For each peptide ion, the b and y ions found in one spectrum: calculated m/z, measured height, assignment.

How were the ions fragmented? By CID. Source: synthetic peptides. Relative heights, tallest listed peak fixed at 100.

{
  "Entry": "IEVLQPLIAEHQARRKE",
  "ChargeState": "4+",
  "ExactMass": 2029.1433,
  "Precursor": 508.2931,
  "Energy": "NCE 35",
  "mz_values": [724.4100,619.3416,562.7996,563.6567,788.4393,243.1339,639.6937,583.3450,525.9620,342.2024,680.3978,413.2302,844.9814,527.2811,675.8837,793.4818,462.7597,455.2864,596.6795,628.3707,375.5355,450.9249,196.7907,622.3559,308.8423,394.2303,906.5659,432.2565,659.3947,533.6386,148.0604,721.9037,263.1559,924.5122,878.0048,787.4533,799.9543,276.1554,351.8564,1106.6456,330.2010,977.6030],
  "intensity_values": [100,72,36,32,22,22,16,12,11,8,8,6,6,5,5,5,4,4,4,4,2,2,1,1,1,1,1,1,1,1,1,1,1,1,1,1,1,1,1,1,1,1],
  "assignment": ["y12(2+)","y10(2+)","y9(2+)","y14(3+)","y13(2+)","b2","y16(3+)","b5","y13(3+)","b3","b6","y10(3+)","y14(2+)","y8(2+)","y11(2+)","b7","y7(2+)","b4","y15(3+)","b16(3+)","y9(3+)","y11(3+)","y4(3+)","b11(2+)","y7(3+)","y6(2+)","b8","y3","y5","b14(3+)","y1","b13(2+)","y6(3+)","y7","b15(2+)","y6","b14(2+)","y2","y8(3+)","b10","y5(2+)","b9"]
}

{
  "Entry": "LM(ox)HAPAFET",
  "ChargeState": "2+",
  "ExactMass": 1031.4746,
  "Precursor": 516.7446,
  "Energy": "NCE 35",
  "mz_values": [457.2155,784.3810,913.4236,637.3126,469.2228,564.2664,392.6942,249.1081,396.1765,398.1856,635.3035,772.3624,261.1267,566.2755,386.6848,467.2137,919.3978,460.2025,319.1600,235.1150],
  "intensity_values": [100,19,10,9,9,6,4,3,3,1,1,1,1,1,1,1,1,1,1,1],
  "assignment": ["b8(2+)","b7","b8","b6","b4","y5","b7(2+)","y2","y3","b3","y6","y7","b2","b5","y7(2+)","y4","y8","y8(2+)","b6(2+)","b4(2+)"]
}

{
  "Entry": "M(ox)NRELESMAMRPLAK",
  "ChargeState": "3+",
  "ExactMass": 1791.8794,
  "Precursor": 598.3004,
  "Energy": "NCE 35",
  "mz_values": [823.8942,788.3757,786.4655,789.3560,683.3073,502.7726,715.4283,876.3880,428.2867,584.3879,459.2566,438.6976,547.2293,660.3134,393.7364,623.8359,1004.5380,917.5059,395.1816,688.3572,1007.4285,766.4078,358.2178,418.1867,539.7365,1078.4656,218.1499,330.6603,731.8336,262.0856,1133.5806,605.2567,331.2340,1209.5061,274.1183,1375.7073,1365.6072],
  "intensity_values": [100,30,26,24,20,19,17,11,9,8,8,8,7,6,6,5,5,5,4,4,3,3,3,3,2,2,2,2,2,1,1,1,1,1,1,1,1],
  "assignment": ["b14(2+)","b13(2+)","y7","b6","b11(2+)","y9(2+)","y6","b7","y4","y5","y8(2+)","b7(2+)","b4","b5","y7(2+)","y11(2+)","y9","y8","b6(2+)","y12(2+)","b8","y13(2+)","y6(2+)","b3","b9(2+)","b9","y2","b5(2+)","b12(2+)","b2","y10","b10(2+)","y3","b10","b4(2+)","y12","b11"]
}

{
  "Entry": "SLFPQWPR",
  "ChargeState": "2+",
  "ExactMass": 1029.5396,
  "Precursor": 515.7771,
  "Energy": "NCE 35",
  "mz_values": [415.7190,683.3624,348.1918,830.4308,342.1848,201.1234,272.1717,458.2510,759.3824,472.2610,175.1190,573.3031,856.4352,445.2445,586.3096,293.6584,943.5148],
  "intensity_values": [100,66,26,22,14,12,7,6,6,5,3,3,2,2,2,1,1],
  "assignment": ["y6(2+)","y5","b3","y6","y5(2+)","b2","y2","y3","b6","y7(2+)","y1","b5","b7","b4","y4","y4(2+)","y7"]
}

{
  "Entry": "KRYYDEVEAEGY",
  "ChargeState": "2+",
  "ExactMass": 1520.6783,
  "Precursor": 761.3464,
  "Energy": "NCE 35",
  "mz_values": [642.2988,670.8095,1083.5105,954.4680,726.3569,1154.5476,577.7775,855.3995,611.3300,542.2589,1283.5902,439.1823,239.1026,568.2249,796.3359,667.2933,368.1452,1340.6117,1393.5907,477.7376,285.2033,697.2990,911.3629,448.2667,1237.4895,428.2034,1074.4263],
  "intensity_values": [100,50,37,28,27,23,18,15,8,6,6,6,6,5,4,4,3,3,2,2,2,2,1,1,1,1,1],
  "assignment": ["b10(2+)","b11(2+)","b8","b7","b5","b9","b9(2+)","b6","b4","b8(2+)","b10","y4","y2","y5","y7","y6","y3","b11","y11","b7(2+)","b2","y11(2+)","y8","b3","y10","b6(2+)","y9"]
}

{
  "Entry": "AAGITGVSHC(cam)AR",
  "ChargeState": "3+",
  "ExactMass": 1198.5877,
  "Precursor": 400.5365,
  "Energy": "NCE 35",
  "mz_values": [529.2640,444.2112,143.0815,393.6874,564.7826,313.1870,500.7533,200.1030,630.2776,414.2347,477.7267,543.2456,315.6425,175.1190,246.1561,272.1265,365.1767,406.1867,657.3566,786.3676,887.4152],
  "intensity_values": [100,22,7,6,4,4,4,2,1,1,1,1,1,1,1,1,1,1,1,1,1],
  "assignment": ["y10(2+)","y8(2+)","b2","y7(2+)","y11(2+)","b4","y9(2+)","b3","y5","b5","b10(2+)","y4","y5(2+)","y1","y2","y4(2+)","y6(2+)","y3","b8","y7","y8"]
}

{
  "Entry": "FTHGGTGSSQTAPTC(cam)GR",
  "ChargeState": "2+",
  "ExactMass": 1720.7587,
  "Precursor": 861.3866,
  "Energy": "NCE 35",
  "mz_values": [737.3286,590.2715,1132.5018,1336.5909,1121.5004,661.3086,1279.5696,762.3563,977.4469,1061.4647,960.4170,1064.4789,1222.5481,787.8524,601.2729,386.1823,890.4149,745.3264,658.2944,392.1711,500.2252,832.3584,668.7991,443.2037,1330.6022,493.2188,640.2884,1490.6328,1473.6499,1547.6543,1229.5546,611.7776,774.3308,531.2360,489.2271,249.1234,373.1668,615.2809,1574.6976],
  "intensity_values": [100,77,47,32,19,17,15,14,11,8,7,7,7,7,6,5,5,5,4,3,3,3,2,2,2,1,1,1,1,1,1,1,1,1,1,1,1,1,1],
  "assignment": ["y15(2+)","y5","b12","y14","y11","y6","y13","y7","y9","b11","b10","y10","y12","y16(2+)","b6","b3","y8","b8","b7","y3","b5","b9","y14(2+)","b4","b14","y4","y13(2+)","b15","y15","b16","b13","y12(2+)","b16(2+)","b11(2+)","y9(2+)","b2","b8(2+)","b13(2+)","y16"]
}